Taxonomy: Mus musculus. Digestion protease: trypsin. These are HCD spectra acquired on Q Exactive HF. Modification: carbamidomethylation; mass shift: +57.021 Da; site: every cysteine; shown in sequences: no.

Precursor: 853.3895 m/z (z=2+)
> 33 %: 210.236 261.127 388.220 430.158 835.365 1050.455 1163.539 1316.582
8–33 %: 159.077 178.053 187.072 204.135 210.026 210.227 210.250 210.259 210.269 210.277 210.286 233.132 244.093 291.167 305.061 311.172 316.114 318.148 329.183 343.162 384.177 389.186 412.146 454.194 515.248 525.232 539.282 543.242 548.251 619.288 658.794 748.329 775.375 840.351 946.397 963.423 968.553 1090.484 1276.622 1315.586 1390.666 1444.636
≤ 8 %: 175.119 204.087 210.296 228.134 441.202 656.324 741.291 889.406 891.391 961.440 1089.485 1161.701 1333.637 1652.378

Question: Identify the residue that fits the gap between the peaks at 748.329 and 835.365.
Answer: Taking the difference yields 87.036, in agreement with serine (S), residue mass 87.032.

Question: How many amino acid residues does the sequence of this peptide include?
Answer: 17 residues.

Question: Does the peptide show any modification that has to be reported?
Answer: No.

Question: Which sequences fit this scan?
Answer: DAEGGIISQSEACPSGK (prob. 99%)

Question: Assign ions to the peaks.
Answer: 159.08: a(2), 187.07: b(2), 204.14: y(2), 228.13: int. GGI, 244.09: int. EGG, 291.17: y(3), 311.17: int. ISQ-H2O, 316.11: b(3), 329.18: int. ISQ, 388.22: y(4), 412.15: b(5)-H2O, 430.16: b(5), 515.25: a(6), 525.23: b(6)-H2O, 543.24: b(6), 548.25: y(5), 619.29: y(6), 656.32: b(7), 748.33: y(7), 835.37: y(8), 946.40: y(9)-NH3, 963.42: y(9), 1050.46: y(10), 1163.54: y(11), 1276.62: y(12), 1333.64: y(13), 1390.67: y(14)

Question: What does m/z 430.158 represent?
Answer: The ion observed at m/z 430.158 is b(5). It represents the first 5 residues (DAEGG), charge 1+.

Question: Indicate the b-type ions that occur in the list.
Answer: b2, b3, b5, b6 and b7.

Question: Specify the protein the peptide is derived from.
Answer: Dentin sialophosphoprotein (Dspp, P97399), residues 342 to 358.

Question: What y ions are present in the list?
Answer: y2, y3, y4, y5, y6, y7, y8, y9, y10, y11, y12, y13 and y14.